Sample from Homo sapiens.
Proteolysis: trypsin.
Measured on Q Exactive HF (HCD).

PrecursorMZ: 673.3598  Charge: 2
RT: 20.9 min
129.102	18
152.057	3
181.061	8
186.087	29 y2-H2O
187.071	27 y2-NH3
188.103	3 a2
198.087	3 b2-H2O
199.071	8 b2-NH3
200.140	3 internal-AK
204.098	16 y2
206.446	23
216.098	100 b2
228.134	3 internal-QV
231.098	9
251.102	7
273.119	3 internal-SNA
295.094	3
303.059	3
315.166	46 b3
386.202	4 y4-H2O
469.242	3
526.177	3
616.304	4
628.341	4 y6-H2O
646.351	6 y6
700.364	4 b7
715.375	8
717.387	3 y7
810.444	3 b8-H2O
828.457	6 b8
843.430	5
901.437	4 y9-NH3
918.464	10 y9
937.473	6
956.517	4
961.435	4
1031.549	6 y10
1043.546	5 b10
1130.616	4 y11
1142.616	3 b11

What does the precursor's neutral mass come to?
1344.705 Da, i.e. (m/z − 1.00728) × 2.

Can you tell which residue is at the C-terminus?
G, that is, glycine.

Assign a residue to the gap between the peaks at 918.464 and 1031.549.
For a gap of 113.085, the match is leucine or isoleucine (L/I), with residue mass 113.084.

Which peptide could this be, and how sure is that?
SQVISNAKNTVQG
Match confidence: very strong
Other candidates: none found

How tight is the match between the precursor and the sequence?
Taking 673.3571 as the calculated m/z, the error equals +3.9 ppm.

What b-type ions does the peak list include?
b2, b3, b7, b8, b10 and b11.

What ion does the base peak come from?
m/z 216.098 is b2: the first 2 residues (SQ), charge 1+.

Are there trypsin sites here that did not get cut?
1, after K8.